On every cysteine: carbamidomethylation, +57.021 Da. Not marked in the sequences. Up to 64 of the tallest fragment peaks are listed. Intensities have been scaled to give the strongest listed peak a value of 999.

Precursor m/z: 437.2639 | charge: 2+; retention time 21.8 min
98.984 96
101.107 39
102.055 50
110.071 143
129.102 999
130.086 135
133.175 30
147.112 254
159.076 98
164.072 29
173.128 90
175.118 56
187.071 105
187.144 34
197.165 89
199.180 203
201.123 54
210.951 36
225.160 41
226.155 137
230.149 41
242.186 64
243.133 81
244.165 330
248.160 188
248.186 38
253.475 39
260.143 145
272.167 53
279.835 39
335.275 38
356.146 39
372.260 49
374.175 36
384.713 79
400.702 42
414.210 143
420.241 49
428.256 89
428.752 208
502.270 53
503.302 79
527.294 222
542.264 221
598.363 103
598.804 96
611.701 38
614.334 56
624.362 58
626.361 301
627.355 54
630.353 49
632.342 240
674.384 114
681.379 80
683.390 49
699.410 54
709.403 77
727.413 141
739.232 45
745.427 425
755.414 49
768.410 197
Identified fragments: 147.112 -> y1; 244.165 -> y2; 372.260 -> y3; 503.302 -> y4; 632.342 -> y5; 745.427 -> y6; 242.186 -> b2; 502.270 -> b4; 727.413 -> b6; 129.102 -> y1-H2O; 130.086 -> y1-NH3; 226.155 -> y2-H2O; 614.334 -> y5-H2O; 225.160 -> b2-NH3; 709.403 -> b6-H2O; 101.107 -> a1; 428.256 -> p-H2O(2+); 428.752 -> p-NH3(2+); 374.175 -> LEM internal; 102.055 -> Imm-E
Peptide call: KLEMKPK
Certainty: 99%
PTMs: none | Elemental formula: C39H72N10O10S | Calculated monoisotopic mass: 872.5154 Da | Error: -2.4 ppm | From protein: C-X-C motif chemokine 14 (CXCL14, O95715) | Protein positions: 53-59 | Species: Homo sapiens | Measured neutral mass: 872.513 Da

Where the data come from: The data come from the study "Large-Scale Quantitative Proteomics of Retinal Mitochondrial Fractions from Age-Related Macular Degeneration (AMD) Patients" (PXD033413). Origin (species): Homo sapiens. Conditions of this sample: material: retinal pigment epithelium, organelle-enriched fraction; clinical group: early AMD (Minnesota Grading System stage 2). Proteolysis was carried out with trypsin. Tandem mass spectra were obtained on Orbitrap Fusion Lumos.